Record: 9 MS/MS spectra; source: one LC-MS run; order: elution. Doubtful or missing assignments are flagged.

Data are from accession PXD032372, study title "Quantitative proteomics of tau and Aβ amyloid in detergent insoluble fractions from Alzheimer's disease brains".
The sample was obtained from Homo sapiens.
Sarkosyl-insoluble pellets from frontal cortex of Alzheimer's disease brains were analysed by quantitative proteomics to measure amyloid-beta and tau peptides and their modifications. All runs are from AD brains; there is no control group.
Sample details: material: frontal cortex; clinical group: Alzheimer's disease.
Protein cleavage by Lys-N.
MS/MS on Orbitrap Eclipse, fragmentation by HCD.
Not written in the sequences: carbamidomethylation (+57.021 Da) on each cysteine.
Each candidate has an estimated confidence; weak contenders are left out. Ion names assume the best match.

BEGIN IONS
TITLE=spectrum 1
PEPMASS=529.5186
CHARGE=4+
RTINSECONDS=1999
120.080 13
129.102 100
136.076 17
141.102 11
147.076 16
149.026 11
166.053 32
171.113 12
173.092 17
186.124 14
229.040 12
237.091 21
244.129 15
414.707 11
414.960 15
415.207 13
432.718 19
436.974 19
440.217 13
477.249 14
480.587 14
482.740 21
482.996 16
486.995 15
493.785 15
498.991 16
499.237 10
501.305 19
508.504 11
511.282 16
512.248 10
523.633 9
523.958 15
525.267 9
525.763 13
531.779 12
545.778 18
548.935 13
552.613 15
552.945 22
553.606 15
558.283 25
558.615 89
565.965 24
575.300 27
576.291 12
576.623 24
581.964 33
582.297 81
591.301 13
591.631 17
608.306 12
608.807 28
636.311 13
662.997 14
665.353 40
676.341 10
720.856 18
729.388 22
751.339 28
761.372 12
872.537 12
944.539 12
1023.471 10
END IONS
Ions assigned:
120.080,imm(F)
147.076,y1
186.124,b2
440.217,y7 2+
512.248,y9 2+
525.267,precursor-NH3 4+
553.606,y15 3+
591.301,y16 3+
591.631,y16 3+ iso1
636.311,y5
662.997,y19 3+
751.339,y6
761.372,y14 2+
1023.471,y9
Best match: KGGTLHADAQLSGKDADRFQ (confidence 90%)
Formula: C89H143N29O31; Error: -2.4 ppm; Cleavages seen: 10 of 19; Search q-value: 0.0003

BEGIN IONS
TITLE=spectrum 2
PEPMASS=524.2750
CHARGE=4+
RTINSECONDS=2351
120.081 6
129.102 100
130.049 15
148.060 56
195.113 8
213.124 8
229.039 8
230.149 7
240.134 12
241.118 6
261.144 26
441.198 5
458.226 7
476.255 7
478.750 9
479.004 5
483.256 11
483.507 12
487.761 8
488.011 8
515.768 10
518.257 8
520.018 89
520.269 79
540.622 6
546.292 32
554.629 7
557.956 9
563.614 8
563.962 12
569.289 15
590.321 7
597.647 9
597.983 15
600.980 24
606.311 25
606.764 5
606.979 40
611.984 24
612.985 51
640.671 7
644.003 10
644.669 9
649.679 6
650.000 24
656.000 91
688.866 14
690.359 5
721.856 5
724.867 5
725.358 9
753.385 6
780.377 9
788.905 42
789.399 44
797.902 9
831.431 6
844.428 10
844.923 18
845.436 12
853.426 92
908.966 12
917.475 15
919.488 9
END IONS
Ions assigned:
120.081,imm(F)
130.049,y1-H2O
148.060,y1
230.149,a2
240.134,b2-H2O
241.118,b2-NH3
261.144,y2
441.198,b4-NH3
458.226,b4
520.018,precursor-NH3 4+
520.269,precursor-NH3 4+ iso1
546.292,y14 3+
569.289,b15 3+
590.321,y10 2+
611.984,b16 3+
612.985,y16 3+
649.679,b17 3+
656.000,y17 3+
690.359,y12 2+
844.428,b15-H2O 2+
844.923,b15-H2O 2+ iso1
853.426,b15 2+
908.966,b16-NH3 2+
917.475,b16 2+
Best match: KEAETRAEFAERSVTKLE (confidence 99%)
Formula: C89H148N26O32; Error: -2.1 ppm; Cleavages seen: 8 of 17; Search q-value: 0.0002

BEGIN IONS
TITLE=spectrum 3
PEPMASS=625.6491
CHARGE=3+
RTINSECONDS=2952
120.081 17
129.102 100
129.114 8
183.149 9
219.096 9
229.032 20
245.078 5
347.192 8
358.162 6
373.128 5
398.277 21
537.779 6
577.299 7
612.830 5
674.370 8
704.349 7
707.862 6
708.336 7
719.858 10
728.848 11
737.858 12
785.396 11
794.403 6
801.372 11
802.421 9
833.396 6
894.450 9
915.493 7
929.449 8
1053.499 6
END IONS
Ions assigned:
219.096,y2
347.192,y3
537.779,y9 2+
577.299,b11-H2O 2+
704.349,y6
708.336,b13 2+
801.372,b8
833.396,y7
929.449,y8-NH3
Best match: KSAAENAEKIEDELKAE (confidence 85%); KTAAENAEKVEDELKAE (confidence 5%)
Another sequence also explains some of the peaks.
Formula: C78H131N21O32; Error: -0.8 ppm; Cleavages seen: 6 of 16; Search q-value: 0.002

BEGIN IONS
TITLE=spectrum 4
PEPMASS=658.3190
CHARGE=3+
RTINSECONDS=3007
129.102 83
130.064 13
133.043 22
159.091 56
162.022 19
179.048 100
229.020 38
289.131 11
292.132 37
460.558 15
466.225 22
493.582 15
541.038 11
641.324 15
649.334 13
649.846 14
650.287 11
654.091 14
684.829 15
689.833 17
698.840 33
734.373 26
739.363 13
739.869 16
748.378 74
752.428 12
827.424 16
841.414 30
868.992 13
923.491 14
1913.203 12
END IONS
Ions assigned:
133.043,imm(C(cam))
159.091,imm(W)
179.048,y1
289.131,b2
292.132,y2
689.833,b12-H2O 2+
698.840,b12 2+
739.363,b13-H2O 2+
739.869,b13-H2O 2+ iso1
748.378,b13 2+
841.414,b14 2+
Best match: KCGVETNNRLHSVWLC (confidence 90%)
Formula: C83H133N27O25S2; Error: -2.8 ppm; Cleavages seen: 5 of 15; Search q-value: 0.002

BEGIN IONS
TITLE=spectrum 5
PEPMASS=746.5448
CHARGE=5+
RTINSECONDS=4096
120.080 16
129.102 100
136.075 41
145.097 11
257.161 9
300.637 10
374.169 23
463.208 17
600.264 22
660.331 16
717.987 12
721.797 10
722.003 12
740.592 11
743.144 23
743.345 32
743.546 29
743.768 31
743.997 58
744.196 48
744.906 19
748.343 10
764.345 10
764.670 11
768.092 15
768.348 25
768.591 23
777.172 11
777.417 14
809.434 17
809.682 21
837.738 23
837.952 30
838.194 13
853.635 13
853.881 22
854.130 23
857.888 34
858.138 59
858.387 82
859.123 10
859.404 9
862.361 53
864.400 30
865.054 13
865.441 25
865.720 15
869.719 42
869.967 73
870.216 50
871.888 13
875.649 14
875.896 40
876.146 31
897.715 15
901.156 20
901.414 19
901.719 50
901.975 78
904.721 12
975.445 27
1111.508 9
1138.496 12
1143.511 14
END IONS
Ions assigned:
120.080,imm(F)
136.075,imm(Y)
300.637,y4 2+
374.169,y5 2+
463.208,y3
600.264,y4
660.331,b6
743.144,precursor-NH3 5+
743.345,precursor-NH3 5+ iso1
743.546,precursor-NH3 5+ iso2
862.361,y6
864.400,b21 3+
975.445,y7
1138.496,y8
1143.511,y26 3+
Best match: KTAPFDSRFPNQNQTRNCWQNYLDFHRCQ (confidence 90%)
Formula: C161H234N52O48S2; Error: -0.9 ppm; Cleavages seen: 8 of 28; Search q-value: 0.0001

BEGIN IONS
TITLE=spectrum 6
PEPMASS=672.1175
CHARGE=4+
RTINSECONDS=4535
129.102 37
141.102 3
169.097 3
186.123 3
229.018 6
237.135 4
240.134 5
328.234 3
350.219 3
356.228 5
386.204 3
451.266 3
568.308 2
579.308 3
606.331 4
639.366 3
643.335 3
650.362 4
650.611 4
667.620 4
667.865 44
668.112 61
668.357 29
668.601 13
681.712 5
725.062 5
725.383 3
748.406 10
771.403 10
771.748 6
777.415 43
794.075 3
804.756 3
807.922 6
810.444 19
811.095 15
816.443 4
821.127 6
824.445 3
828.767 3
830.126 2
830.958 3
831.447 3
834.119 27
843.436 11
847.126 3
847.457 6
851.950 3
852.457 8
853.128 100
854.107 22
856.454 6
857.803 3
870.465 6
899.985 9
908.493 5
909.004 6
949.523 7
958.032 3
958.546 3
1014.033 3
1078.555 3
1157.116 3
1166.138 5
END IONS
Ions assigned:
169.097,b2-NH3
186.123,b2
240.134,b3-NH3
328.234,a4
356.228,b4
386.204,b8 2+
568.308,y15 3+
643.335,b7
667.620,precursor-H2O 4+
667.865,precursor-NH3 4+
668.112,precursor-NH3 4+ iso1
668.357,precursor-NH3 4+ iso2
681.712,y18 3+
748.406,y20 3+
771.403,b8
777.415,y21 3+
807.922,y14-NH3 2+
810.444,y22 3+
816.443,y14 2+
834.119,y23 3+
843.436,y15-NH3 2+
851.950,y15 2+
852.457,b9-H2O
853.128,y24 3+
870.465,b9
899.985,y16-NH3 2+
908.493,y16 2+
949.523,y17-NH3 2+
958.032,y17 2+
1157.116,y21-NH3 2+
Best match: KGAVSAEQVIAGFNRLRQEQRGLAS (confidence 90%)
Formula: C114H193N39O36; Error: -2.3 ppm; Cleavages seen: 10 of 24; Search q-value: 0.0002

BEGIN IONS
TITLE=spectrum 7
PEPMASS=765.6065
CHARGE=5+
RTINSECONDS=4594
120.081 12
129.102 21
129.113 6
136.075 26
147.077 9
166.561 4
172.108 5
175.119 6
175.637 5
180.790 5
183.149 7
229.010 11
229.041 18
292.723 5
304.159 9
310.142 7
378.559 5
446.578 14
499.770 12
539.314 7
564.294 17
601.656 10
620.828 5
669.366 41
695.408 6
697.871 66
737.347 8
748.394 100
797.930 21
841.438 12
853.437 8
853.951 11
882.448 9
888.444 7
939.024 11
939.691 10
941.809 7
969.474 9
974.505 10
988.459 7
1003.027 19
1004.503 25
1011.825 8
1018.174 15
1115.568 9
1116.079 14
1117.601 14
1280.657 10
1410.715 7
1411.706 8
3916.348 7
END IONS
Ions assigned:
129.113,imm(R)
136.075,imm(Y)
175.119,y1
304.159,y2
446.578,y12 3+
499.770,y9 2+
564.294,y10 2+
620.828,y11 2+
669.366,y12 2+
697.871,y13 2+
748.394,y14 2+
797.930,y15 2+
841.438,b10
853.437,y16-NH3 2+
882.448,y8-NH3
974.505,b19 2+
1003.027,b20 2+
1004.503,b11
1115.568,b22 2+
1116.079,b22 2+ iso1
1117.601,b12
1280.657,b13
Best match: KGVNIGGAGSYIYEKPLAEGPQVTGPIEVPAARAEER (confidence 90%)
Formula: C169H271N47O54; Error: +1.5 ppm; Cleavages seen: 15 of 36; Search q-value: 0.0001

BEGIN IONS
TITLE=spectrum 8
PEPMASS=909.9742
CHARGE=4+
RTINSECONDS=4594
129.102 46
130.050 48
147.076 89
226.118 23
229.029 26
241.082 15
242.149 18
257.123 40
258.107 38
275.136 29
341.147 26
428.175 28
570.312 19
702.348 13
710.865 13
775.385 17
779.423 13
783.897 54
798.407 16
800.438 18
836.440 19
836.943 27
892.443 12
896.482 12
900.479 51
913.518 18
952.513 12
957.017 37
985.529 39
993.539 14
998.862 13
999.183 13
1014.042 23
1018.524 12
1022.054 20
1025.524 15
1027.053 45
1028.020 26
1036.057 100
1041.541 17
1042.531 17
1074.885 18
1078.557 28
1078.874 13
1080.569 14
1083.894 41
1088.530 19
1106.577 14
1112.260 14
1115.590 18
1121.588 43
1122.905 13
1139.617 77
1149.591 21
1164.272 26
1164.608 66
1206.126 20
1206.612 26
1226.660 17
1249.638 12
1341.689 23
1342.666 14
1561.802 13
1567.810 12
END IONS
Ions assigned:
130.050,y1-NH3
147.076,y1
226.118,int. PQ
242.149,int. IQ
257.123,y2-H2O
258.107,y2-NH3
275.136,y2
341.147,int. PQD
428.175,int. PQDS
570.312,y9 2+
775.385,y13-NH3 2+
779.423,b13 2+
783.897,y13 2+
800.438,y6
836.440,b14 2+
836.943,b14 2+ iso1
900.479,b15 2+
913.518,y7
957.017,b16 2+
985.529,b17 2+
1027.053,b18-H2O 2+
1036.057,b18 2+
1041.541,b9-H2O
1042.531,b9-NH3
1083.894,b28 3+
1121.588,b29 3+
1139.617,y9
1164.272,b30 3+
1164.608,b30 3+ iso1
1206.126,b21 2+
1226.660,y10
1249.638,b22 2+
1341.689,y11
Best match: KITQCSVEIQRTLNQLGTPQDSPELRQQLQQ (confidence 90%)
Formula: C152H258N48O53S; Error: -0.3 ppm; Cleavages seen: 14 of 30; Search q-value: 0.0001

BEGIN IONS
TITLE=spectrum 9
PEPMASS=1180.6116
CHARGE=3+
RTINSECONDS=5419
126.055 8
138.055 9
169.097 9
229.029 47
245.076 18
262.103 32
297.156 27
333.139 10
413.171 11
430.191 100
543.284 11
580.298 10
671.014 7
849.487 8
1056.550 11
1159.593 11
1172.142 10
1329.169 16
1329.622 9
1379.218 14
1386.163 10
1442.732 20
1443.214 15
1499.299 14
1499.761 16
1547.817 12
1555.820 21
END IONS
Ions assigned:
169.097,int. AP
245.076,y2-NH3
262.103,y2
297.156,int. PQA
333.139,y3
413.171,y4-NH3
430.191,y4
543.284,y5
1442.732,b27 2+
1499.299,b28 2+
1555.820,b29 2+
Best match: KVPPPRSPQAQEAPVNIDEGLTGCTIQLLPAQD (confidence 60%)